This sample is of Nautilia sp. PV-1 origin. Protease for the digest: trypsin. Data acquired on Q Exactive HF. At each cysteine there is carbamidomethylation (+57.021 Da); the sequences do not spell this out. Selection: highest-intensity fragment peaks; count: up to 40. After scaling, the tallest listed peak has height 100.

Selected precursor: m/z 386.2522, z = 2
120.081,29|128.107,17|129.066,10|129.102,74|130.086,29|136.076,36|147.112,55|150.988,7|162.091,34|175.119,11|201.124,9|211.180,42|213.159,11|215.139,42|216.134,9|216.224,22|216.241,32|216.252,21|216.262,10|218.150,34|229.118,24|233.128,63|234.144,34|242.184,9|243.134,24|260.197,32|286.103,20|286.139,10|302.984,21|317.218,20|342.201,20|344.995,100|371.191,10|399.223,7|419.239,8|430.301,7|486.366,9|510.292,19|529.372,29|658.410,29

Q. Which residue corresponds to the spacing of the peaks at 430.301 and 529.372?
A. It works out to 99.071, which fits valine (V) (residue mass 99.068).

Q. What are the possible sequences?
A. LEVLVAK
Match confidence: confident

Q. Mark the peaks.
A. {"y1-H2O": 129.102, "y1-NH3": 130.086, "y1": 147.112, "y2-NH3": 201.124, "a2": 215.139, "y2": 218.150, "b2": 243.134, "y3": 317.218, "b3": 342.201, "y4": 430.301, "y5": 529.372, "y6": 658.410}